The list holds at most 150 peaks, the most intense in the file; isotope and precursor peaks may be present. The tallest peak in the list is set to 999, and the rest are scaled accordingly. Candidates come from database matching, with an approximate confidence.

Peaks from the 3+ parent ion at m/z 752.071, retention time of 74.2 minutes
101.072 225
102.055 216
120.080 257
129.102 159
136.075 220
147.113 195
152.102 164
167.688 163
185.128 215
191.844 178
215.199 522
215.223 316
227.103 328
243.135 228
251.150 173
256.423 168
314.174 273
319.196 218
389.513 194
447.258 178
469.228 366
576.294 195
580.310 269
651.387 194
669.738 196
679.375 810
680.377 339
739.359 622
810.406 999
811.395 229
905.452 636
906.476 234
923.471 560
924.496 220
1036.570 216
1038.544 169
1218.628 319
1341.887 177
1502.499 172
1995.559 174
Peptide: LHTLDVPELEALLAYEQATK
Match confidence: almost certain
Modified residues: none; Matched intensity: 60%; Bonds covered: 11 of 19; Protein's organism: Mycobacterium tuberculosis; Neutral mass: 2253.191 Da; Order not fixed by the main ion series: L1-H2, T3-D5, P7-A11, A18-T19
Interpreted peaks:
ion	m/z
imm. Q	101.072
imm. E	102.055
y1-H2O	129.102
imm. Y	136.075
y1	147.113
AL internal	185.128
PE internal	227.103
EL internal	243.135
b2	251.150
y3	319.196
y4	447.258
PELE internal	469.228
y5	576.294
b5	580.310
b6	679.375
b6 13C	680.377
y6	739.359
y7	810.406
y8	923.471
y9	1036.570
b11	1218.628

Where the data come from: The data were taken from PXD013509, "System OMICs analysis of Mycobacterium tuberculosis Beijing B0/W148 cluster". The sample derives from Mycobacterium tuberculosis. Sample conditions: material: cells; medium: Middlebrook 7H9 with OADC; extract: whole-cell lysate, in-gel trypsin digest. The proteins underwent trypsin digestion. Data acquired on Q Exactive.